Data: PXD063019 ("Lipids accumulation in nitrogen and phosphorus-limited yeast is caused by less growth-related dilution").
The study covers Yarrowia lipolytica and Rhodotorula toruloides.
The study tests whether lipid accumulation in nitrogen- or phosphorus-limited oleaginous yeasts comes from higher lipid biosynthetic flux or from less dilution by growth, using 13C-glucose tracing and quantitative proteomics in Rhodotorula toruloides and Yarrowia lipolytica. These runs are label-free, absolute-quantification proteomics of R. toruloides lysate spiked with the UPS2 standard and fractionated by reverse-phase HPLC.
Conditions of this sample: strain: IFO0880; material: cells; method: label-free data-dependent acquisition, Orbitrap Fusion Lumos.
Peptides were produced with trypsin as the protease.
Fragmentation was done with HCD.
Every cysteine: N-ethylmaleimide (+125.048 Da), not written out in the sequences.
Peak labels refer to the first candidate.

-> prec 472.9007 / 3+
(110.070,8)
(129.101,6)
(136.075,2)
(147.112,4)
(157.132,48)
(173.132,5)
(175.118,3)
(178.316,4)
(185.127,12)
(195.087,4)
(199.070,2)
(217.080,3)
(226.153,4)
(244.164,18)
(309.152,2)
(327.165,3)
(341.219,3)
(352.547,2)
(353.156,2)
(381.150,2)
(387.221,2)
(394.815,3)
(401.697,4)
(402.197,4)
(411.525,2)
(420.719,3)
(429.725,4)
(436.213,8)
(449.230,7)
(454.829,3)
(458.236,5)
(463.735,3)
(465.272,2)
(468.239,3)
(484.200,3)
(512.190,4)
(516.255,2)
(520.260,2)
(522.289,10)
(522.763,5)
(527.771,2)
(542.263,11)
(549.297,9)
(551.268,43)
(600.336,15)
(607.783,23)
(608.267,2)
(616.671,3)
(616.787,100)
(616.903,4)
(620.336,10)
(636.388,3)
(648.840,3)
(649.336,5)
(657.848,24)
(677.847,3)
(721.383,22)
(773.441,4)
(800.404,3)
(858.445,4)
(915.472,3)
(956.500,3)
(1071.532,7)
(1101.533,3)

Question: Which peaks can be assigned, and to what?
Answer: imm(H) at 110.07, a2 at 157.13, y1 at 175.12, b2 at 185.13, int(GH) at 195.09, int(GEGH) at 381.15, y12^3 at 411.53, y8-18^2 at 420.72, y8^2 at 429.73, y4 at 436.21, y9-18^2 at 449.23, y9^2 at 458.24, y10^2 at 522.76, y11-18^2 at 542.26, y5 at 549.30, y11^2 at 551.27, y12-18^2 at 607.78, y12-17^2 at 608.27, y12^2 at 616.79, y6 at 620.34, y7 at 721.38, y8 at 858.45, y9 at 915.47, y11 at 1101.53

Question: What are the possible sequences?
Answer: AIMGEGHTALSSSR (confidence 0.99)